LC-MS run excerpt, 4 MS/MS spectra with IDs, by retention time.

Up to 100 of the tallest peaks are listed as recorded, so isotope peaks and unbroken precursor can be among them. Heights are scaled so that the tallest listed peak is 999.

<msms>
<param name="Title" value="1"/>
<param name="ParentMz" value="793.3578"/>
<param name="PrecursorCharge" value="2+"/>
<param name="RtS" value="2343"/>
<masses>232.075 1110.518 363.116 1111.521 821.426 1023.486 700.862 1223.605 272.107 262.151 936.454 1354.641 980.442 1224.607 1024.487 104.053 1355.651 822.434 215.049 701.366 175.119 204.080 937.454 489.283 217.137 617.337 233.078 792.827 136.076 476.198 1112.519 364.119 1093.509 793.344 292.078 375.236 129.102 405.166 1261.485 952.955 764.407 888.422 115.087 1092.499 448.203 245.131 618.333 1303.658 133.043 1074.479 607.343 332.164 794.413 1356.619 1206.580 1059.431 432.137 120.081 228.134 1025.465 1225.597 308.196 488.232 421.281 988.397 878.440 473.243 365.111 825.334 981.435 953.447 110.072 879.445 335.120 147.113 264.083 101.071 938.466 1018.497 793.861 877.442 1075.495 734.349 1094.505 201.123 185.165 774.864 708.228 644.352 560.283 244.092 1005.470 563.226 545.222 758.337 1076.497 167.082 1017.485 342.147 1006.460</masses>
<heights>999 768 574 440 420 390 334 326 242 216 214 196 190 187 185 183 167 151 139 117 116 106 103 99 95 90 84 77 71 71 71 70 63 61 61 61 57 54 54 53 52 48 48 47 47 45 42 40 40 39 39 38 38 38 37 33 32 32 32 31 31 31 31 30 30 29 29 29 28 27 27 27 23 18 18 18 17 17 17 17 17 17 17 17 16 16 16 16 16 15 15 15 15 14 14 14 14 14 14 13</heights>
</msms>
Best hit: AC[+57.0215]MLSSN[+0.9840]GFQNISR, probability 99%
Calculated monoisotopic mass: 1584.7025 Da | Share of listed intensity explained: 74% | From protein: Histone-lysine N-methyltransferase SETD2 (SETD2, Q9BYW2) | Position in protein: 713-726 | Order taken from the database: A1-C2
What each peak is: imm Q = 101.071, imm M = 104.053, imm F = 120.081, imm C(cam) = 133.043, y1 = 175.119, int(LS) = 201.123, a2 = 204.080, int(ML-CO) = 217.137, int(NI) = 228.134, b2 = 232.075, b2 isotope = 233.078, int(ML) = 245.131, y2 = 262.151, int(C[+57.0215]M-CO) = 264.083, int(C[+57.0215]M) = 292.078, int(MLS) = 332.164, a3 = 335.120, b3 = 363.116, b3 isotope = 364.119, y3 = 375.236, int(C[+57.0215]ML) = 405.166, a4 = 448.203, b4 = 476.198, y4 = 489.283, b5-H2O = 545.222, y5 = 617.337, y6 = 764.407, y7 = 821.426, y7 isotope = 822.434, y8 = 936.454, y8 isotope = 937.454, y9-H2O = 1005.470, y9-NH3 = 1006.460, y9 = 1023.486, y9 isotope = 1024.487, y10-H2O = 1092.499, y10-H2O isotope = 1093.509, y10-H2O 2nd isotope = 1094.505, y10 = 1110.518, y10 isotope = 1111.521, y10 2nd isotope = 1112.519, y11-NH3 = 1206.580, y11 = 1223.605, y11 isotope = 1224.607, y12 = 1354.641, y12 isotope = 1355.651

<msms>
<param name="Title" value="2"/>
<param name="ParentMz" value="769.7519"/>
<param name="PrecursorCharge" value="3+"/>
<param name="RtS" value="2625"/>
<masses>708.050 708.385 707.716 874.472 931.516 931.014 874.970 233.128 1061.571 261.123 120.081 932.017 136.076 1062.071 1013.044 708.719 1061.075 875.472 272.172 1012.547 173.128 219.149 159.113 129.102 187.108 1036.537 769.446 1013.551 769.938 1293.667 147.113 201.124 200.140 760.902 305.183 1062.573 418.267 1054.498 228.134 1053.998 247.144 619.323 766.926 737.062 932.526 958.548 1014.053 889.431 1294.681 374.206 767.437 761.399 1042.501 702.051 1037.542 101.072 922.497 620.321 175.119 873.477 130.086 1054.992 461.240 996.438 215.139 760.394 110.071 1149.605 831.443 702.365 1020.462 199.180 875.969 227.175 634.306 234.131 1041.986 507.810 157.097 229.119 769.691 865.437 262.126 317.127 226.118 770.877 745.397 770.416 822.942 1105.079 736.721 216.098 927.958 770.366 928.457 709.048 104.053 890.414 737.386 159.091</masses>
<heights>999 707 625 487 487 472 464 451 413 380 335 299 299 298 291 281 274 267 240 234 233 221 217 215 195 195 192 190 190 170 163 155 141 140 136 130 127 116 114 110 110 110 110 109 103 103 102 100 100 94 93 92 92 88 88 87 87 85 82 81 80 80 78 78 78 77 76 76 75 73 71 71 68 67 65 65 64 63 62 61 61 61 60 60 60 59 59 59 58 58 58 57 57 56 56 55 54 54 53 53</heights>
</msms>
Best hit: VSPYLSQFQQDKQQLVLGTK, probability 99%
Calculated monoisotopic mass: 2306.2270 Da | Share of listed intensity explained: 59% | From protein: Breast cancer type 2 susceptibility protein (BRCA2, P51587) | Position in protein: 2151-2170 | Order taken from the database: V1-S2, S6-Q7, F8-V16, G18-T19
What each peak is: imm Q = 101.072, imm F = 120.081, y1-H2O = 129.102, y1-NH3 = 130.086, imm Y = 136.076, y1 = 147.113, a2 = 159.113, b2 = 187.108, y4-NH3^2+ = 201.124, y3 = 305.183, int(PYL) = 374.206, y4 = 418.267, int(SPYL) = 461.240, y18^3+ = 707.716, y18^3+ isotope = 708.050, y18^3+ 2nd isotope = 708.385, y18^3+ 3rd isotope = 708.719, y13^2+ = 766.926, y15^2+ = 874.472, y15^2+ isotope = 874.970, y15^2+ 2nd isotope = 875.472, y15^2+ 3rd isotope = 875.969, y16-NH3^2+ = 922.497, y16^2+ = 931.014, y16^2+ isotope = 931.516, y16^2+ 2nd isotope = 932.017, y16^2+ 3rd isotope = 932.526, y17^2+ = 1012.547, y17^2+ isotope = 1013.044, y17^2+ 2nd isotope = 1013.551, y17^2+ 3rd isotope = 1014.053, y18^2+ = 1061.075, y18^2+ isotope = 1061.571, y18^2+ 2nd isotope = 1062.071, y18^2+ 3rd isotope = 1062.573

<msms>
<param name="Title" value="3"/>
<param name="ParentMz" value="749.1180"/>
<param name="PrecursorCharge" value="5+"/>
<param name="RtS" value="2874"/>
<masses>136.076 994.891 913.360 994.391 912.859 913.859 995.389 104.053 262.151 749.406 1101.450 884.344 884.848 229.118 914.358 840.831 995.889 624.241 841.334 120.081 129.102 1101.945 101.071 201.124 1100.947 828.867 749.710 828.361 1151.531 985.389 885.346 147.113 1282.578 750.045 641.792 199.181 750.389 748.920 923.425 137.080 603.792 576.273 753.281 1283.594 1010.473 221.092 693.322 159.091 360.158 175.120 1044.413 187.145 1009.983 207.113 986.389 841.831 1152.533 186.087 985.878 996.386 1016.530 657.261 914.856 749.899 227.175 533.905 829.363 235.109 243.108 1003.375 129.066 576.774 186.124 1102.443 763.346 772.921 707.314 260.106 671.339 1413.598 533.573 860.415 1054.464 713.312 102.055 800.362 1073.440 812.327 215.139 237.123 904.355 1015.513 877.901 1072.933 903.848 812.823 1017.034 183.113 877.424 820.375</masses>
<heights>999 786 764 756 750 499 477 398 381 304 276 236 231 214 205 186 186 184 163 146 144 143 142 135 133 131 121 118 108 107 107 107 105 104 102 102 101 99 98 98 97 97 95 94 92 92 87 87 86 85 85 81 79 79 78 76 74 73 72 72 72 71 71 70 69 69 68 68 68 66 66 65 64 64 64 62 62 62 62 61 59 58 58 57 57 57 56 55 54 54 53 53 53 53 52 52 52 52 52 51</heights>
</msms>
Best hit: LDMVPHLETDMMQGGVYGSGGERYDSYESC[+57.0215]DSR, probability 99%
Calculated monoisotopic mass: 3740.5487 Da | Share of listed intensity explained: 74% | From protein: A-kinase anchor protein 8-like (AKAP8L, Q9ULX6) | Position in protein: 99-131 | Order taken from the database: L1-D2, V4-D10, G21-D25, S26-Y27, S29-D31
What each peak is: imm Q = 101.071, imm E = 102.055, imm M = 104.053, imm Y = 136.076, imm Y isotope = 137.080, y1 = 175.120, int(QG) = 186.087, a2 = 201.124, int(YG) = 221.092, b2 = 229.118, int(QGG) = 243.108, y4-H2O^2+ = 260.106, y2 = 262.151, b3 = 360.158, b10^2+ = 576.273, b10^2+ isotope = 576.774, y5 = 624.241, b11^2+ = 641.792, int(PHLETD) = 693.322, b12^2+ = 707.314, y6 = 753.281, y13^2+ = 812.327, y13^2+ isotope = 812.823, b15^2+ = 828.361, b15^2+ isotope = 828.867, b15^2+ 2nd isotope = 829.363, y14^2+ = 840.831, y14^2+ isotope = 841.334, y14^2+ 2nd isotope = 841.831, b16^2+ = 877.901, y15^2+ = 884.344, y15^2+ isotope = 884.848, y15^2+ 2nd isotope = 885.346, y16-H2O^2+ = 903.848, y16-H2O^2+ isotope = 904.355, y16^2+ = 912.859, y16^2+ isotope = 913.360, y16^2+ 2nd isotope = 913.859, y16^2+ 3rd isotope = 914.358, y17-H2O^2+ = 985.389, y17-NH3^2+ = 985.878, y17^2+ = 994.391, y17^2+ isotope = 994.891, y17^2+ 2nd isotope = 995.389, y17^2+ 3rd isotope = 995.889, y8 = 1003.375, y20^2+ = 1100.947, y20^2+ isotope = 1101.450, y20^2+ 2nd isotope = 1101.945, y20^2+ 3rd isotope = 1102.443, b10 = 1151.531, b10 isotope = 1152.533, b11 = 1282.578

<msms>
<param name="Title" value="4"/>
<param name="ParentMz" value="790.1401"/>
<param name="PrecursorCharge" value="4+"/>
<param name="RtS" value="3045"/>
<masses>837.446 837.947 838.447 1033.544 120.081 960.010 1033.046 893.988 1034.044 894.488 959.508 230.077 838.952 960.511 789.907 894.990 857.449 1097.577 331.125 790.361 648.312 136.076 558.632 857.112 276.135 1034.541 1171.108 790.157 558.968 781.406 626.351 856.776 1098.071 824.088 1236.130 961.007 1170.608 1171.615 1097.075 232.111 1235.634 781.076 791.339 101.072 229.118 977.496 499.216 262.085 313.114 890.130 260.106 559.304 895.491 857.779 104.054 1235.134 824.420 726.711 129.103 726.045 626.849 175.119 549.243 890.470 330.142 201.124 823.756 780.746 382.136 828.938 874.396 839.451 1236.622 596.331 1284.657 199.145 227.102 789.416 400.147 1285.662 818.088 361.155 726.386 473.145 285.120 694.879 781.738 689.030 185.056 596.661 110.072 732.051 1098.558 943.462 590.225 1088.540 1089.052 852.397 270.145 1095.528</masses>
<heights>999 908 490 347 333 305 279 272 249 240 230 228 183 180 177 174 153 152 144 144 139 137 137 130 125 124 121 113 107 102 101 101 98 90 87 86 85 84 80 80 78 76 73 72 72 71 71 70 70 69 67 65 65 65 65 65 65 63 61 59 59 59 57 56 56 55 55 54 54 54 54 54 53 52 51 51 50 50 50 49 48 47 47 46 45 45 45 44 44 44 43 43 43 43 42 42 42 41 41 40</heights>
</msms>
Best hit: DNTC[+57.0215]VVEFQFMLPTSHPNRGNIPTLNR, probability 99%
Calculated monoisotopic mass: 3156.5233 Da | Share of listed intensity explained: 81% | From protein: Acetyl-CoA carboxylase 1 (ACACA, Q13085) | Position in protein: 1173-1199 | Order taken from the database: D1-N2, C4-V5, P13-S15, P17-N26
What each peak is: imm Q = 101.072, imm M = 104.054, imm H = 110.072, imm F = 120.081, y1 = 175.119, int(VV) = 199.145, int(VE-CO) = 201.124, int(VE) = 229.118, b2 = 230.077, int(C[+57.0215]V-CO) = 232.111, int(C[+57.0215]V) = 260.106, int(TC[+57.0215]) = 262.085, int(FQ) = 276.135, b3-H2O = 313.114, b3 = 331.125, int(TC[+57.0215]V) = 361.155, b4-H2O = 473.145, y15^3+ = 558.632, y15^3+ isotope = 558.968, y15^3+ 2nd isotope = 559.304, b5 = 590.225, y16^3+ = 596.331, y16^3+ isotope = 596.661, y11^2+ = 626.351, y11^2+ isotope = 626.849, y18^3+ = 689.030, y12^2+ = 694.879, y20^3+ = 780.746, y20^3+ isotope = 781.076, y20^3+ 2nd isotope = 781.406, y20^3+ 3rd isotope = 781.738, y21^3+ = 823.756, y21^3+ isotope = 824.088, y21^3+ 2nd isotope = 824.420, y15-NH3^2+ = 828.938, y15^2+ = 837.446, y15^2+ isotope = 837.947, y15^2+ 2nd isotope = 838.447, y15^2+ 3rd isotope = 838.952, y22^3+ = 856.776, y22^3+ isotope = 857.112, y22^3+ 2nd isotope = 857.449, y22^3+ 3rd isotope = 857.779, y16^2+ = 893.988, y16^2+ isotope = 894.488, y16^2+ 2nd isotope = 894.990, y16^2+ 3rd isotope = 895.491, y17^2+ = 959.508, y17^2+ isotope = 960.010, y17^2+ 2nd isotope = 960.511, y17^2+ 3rd isotope = 961.007, y18^2+ = 1033.046, y18^2+ isotope = 1033.544, y18^2+ 2nd isotope = 1034.044, y18^2+ 3rd isotope = 1034.541, y19^2+ = 1097.075, y19^2+ isotope = 1097.577, y19^2+ 2nd isotope = 1098.071, y20^2+ = 1170.608, y20^2+ isotope = 1171.108, y20^2+ 2nd isotope = 1171.615, y21^2+ = 1235.134, y21^2+ isotope = 1235.634, y21^2+ 2nd isotope = 1236.130, y21^2+ 3rd isotope = 1236.622, y22^2+ = 1284.657

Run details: Organism of origin: Homo sapiens. The sample: strain: HEK293T; medium: DMEM with 10% fetal calf serum and 2 mM glutamine; method: Q Exactive, HCD, label-free. The proteins underwent trypsin digestion. How were the ions fragmented? By HCD.